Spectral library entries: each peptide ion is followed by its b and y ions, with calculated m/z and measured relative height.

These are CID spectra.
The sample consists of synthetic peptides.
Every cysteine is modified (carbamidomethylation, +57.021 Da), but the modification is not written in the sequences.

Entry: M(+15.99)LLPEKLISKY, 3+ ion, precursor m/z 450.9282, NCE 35
155.59	1	y2²⁺
182.08	27	y1
199.11	23	y3²⁺
255.65	12	y4²⁺
261.13	127	b2
310.18	28	y2
312.19	77	y5²⁺
364.70	26	b6²⁺
374.21	154	b3
376.24	41	y6²⁺
397.21	132	y3
421.25	32	b7²⁺
440.76	12	y7²⁺
471.26	14	b4
477.79	13	b8²⁺
489.29	999	y8²⁺
510.29	126	y4
521.30	2	b9²⁺
545.83	464	y9²⁺
585.35	17	b10²⁺
600.31	25	b5
602.37	130	y10²⁺
623.38	70	y5
728.40	30	b6
751.47	9	y6
841.49	22	b7
880.51	5	y7
954.57	6	b8
977.57	5	y8
1041.60	4	b9

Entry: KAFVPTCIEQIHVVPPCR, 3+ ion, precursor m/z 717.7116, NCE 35
200.14	1	b2
265.13	5	y4²⁺
272.17	8	b5²⁺
335.15	9	y2
347.21	15	b3
364.20	5	y6²⁺
432.20	48	y3
432.73	48	y7²⁺
446.28	177	b4
459.25	24	b8²⁺
489.27	24	y8²⁺
523.77	22	b9²⁺
529.26	514	y4
543.33	27	b5
553.30	33	y9²⁺
628.32	333	y5
644.34	81	b11²⁺
644.38	81	b6
674.36	97	y11²⁺
712.87	1	b12²⁺
727.39	156	y6
754.38	46	y12²⁺
762.41	240	b13²⁺
804.41	59	b7
804.90	59	y13²⁺
811.94	131	b14²⁺
853.43	999	y14²⁺
860.47	35	b15²⁺
864.45	160	y7
902.96	104	y15²⁺
917.49	36	b8
976.50	198	y16²⁺
977.53	74	y8
1012.02	139	y17²⁺
1046.53	34	b9
1105.59	16	y9
1174.59	35	b10
1234.64	13	y10
1287.68	67	b11
1347.72	4	y11
1424.74	15	b12
1523.80	1	b13
1608.80	3	y13
1622.87	3	b14
1705.85	3	y14
1816.98	1	b16

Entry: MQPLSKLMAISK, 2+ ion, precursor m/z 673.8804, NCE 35
234.14	23	y2
260.11	109	b2
343.19	1	b6²⁺
347.23	15	y3
357.16	7	b3
418.27	21	y4
439.26	5	y8²⁺
465.25	3	b8²⁺
470.24	16	b4
495.80	4	y9²⁺
544.33	999	y10²⁺
549.31	30	y5
557.28	40	b5
557.31	40	b10²⁺
608.36	13	y11²⁺
662.39	42	y6
685.37	1	b6
790.49	31	y7
798.45	12	b7
877.52	87	y8
929.49	16	b8
990.60	21	y9
1000.53	13	b9
1087.65	579	y10
1113.62	43	b10
1200.65	13	b11
1215.71	4	y11